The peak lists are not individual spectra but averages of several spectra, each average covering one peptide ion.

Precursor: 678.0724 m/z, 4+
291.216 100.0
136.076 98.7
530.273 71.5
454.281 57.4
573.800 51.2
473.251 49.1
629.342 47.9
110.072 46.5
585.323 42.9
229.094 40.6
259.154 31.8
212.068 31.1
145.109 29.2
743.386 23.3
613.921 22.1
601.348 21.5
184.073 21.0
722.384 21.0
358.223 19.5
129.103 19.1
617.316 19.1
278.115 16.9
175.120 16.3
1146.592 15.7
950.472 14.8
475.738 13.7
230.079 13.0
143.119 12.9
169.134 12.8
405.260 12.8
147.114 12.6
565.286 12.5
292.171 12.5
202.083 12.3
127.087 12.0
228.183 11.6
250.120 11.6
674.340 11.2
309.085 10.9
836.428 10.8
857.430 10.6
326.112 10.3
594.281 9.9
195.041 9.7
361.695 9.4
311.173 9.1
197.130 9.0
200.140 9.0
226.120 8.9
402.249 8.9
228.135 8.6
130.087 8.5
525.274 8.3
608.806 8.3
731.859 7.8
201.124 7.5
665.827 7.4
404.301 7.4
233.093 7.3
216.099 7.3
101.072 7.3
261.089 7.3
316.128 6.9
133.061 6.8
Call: (itraq4)-NVDGVNNNNYNNSPVNNHMYK(itraq4) (high, 99%)
PTMs: an iTRAQ 4-plex tag on the N-terminus and an iTRAQ 4-plex tag on K21; Theoretical neutral mass: 2708.2605 Da; Intensity explained: 76%; Cleavages seen: 17 of 20; Stretches of unproven order: N8-N11
Assignments:
291.216 100.0 [y1]
136.076 98.7 [imm. Y]
530.273 71.5 [b4]
454.281 57.4 [y2]
573.800 51.2 [y8^2]
473.251 49.1 [b3]
629.342 47.9 [b5]
110.072 46.5 [imm. H]
585.323 42.9 [y3]
229.094 40.6 [NN internal]
259.154 31.8 [b1]
212.068 31.1 [n/a]
145.109 29.2 [intact tag]
743.386 23.3 [b6]
613.921 22.1 [n/a]
601.348 21.5 [a5]
184.073 21.0 [NS-18 internal]
722.384 21.0 [y4]
358.223 19.5 [b2]
129.103 19.1 [n/a]
617.316 19.1 [y9^2]
278.115 16.9 [NY internal]
175.120 16.3 [n/a]
1146.592 15.7 [y8]
950.472 14.8 [y6]
475.738 13.7 [y6^2]
230.079 13.0 [n/a]
143.119 12.9 [n/a]
169.134 12.8 [PV-28 internal]
405.260 12.8 [n/a]
147.114 12.6 [n/a]
565.286 12.5 [y8-17^2]
292.171 12.5 [n/a]
202.083 12.3 [NS internal]
127.087 12.0 [n/a]
228.183 11.6 [n/a]
250.120 11.6 [NY-28 internal]
674.340 11.2 [y10^2]
309.085 10.9 [n/a]
836.428 10.8 [y5]
857.430 10.6 [b7]
326.112 10.3 [n/a]
594.281 9.9 [n/a]
195.041 9.7 [n/a]
361.695 9.4 [y4^2]
311.173 9.1 [PVN internal]
197.130 9.0 [PV internal]
200.140 9.0 [n/a]
226.120 8.9 [n/a]
402.249 8.9 [n/a]
228.135 8.6 [n/a]
130.087 8.5 [n/a]
525.274 8.3 [y7^2]
608.806 8.3 [y9-17^2]
731.859 7.8 [n/a]
201.124 7.5 [n/a]
665.827 7.4 [y10-17^2]
404.301 7.4 [n/a]
233.093 7.3 [n/a]
216.099 7.3 [n/a]
101.072 7.3 [n/a]
261.089 7.3 [n/a]
316.128 6.9 [NNS internal]
133.061 6.8 [n/a]

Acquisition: The specimen is from Plasmodium falciparum. Fragmentation: HCD.